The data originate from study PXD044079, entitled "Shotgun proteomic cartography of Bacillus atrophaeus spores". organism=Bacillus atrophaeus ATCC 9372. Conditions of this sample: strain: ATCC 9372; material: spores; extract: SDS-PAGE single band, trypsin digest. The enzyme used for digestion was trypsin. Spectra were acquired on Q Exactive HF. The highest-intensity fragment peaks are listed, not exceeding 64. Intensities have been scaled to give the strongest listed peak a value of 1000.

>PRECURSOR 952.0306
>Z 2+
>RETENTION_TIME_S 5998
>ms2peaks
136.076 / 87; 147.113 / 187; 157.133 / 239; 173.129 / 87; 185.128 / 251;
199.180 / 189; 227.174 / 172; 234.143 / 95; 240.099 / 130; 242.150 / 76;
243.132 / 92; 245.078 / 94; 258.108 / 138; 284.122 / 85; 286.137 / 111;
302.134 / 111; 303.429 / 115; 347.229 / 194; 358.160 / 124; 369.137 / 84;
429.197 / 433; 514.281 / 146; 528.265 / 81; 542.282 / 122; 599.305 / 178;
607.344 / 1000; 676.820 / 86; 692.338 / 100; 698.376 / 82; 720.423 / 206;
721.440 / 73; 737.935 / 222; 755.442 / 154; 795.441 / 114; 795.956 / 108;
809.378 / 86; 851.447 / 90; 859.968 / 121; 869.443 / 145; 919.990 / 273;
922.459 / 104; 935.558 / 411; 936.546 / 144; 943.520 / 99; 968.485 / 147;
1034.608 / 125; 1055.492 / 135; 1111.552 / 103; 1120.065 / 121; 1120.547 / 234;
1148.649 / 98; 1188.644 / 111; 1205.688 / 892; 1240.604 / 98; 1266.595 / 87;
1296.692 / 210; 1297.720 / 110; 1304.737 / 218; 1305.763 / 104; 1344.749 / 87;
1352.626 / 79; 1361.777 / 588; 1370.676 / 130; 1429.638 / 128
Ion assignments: 147.113 y1 +K, 347.229 y3 +SI, 607.344 y5 +PY, 720.423 y6 +L, 935.558 y8 +SK, 1205.688 y11 +GNV, 1361.777 y13 +GV, 737.935 y14^2 +L, 795.441 y15^2 +D, 859.968 y16^2 +E, 185.128 b2 +AL, 429.197 b4 +ED, 542.282 b5 +L, 599.305 b6 +G, 698.376 b7 +V, 869.443 b9 +GN, 1344.749 y13-NH3, 851.447 y16-NH3^2, 157.133 a2, 943.520 precursor-NH3^2, 243.132 int(LE), 245.078 int(ED), 286.137 int(DLG), 358.160 int(LED), 136.076 immonium Y
Peptide matches:
#1 ALEDLGVGNVSKLPYSIK: 0.99
Calculated monoisotopic mass: 1902.0462 Da
Bond coverage: 12 of 17
Taxon: Bacillus atrophaeus
Order not fixed by the main ion series: A1-L2, G8-N9, S11-K12, P14-Y15, S16-I17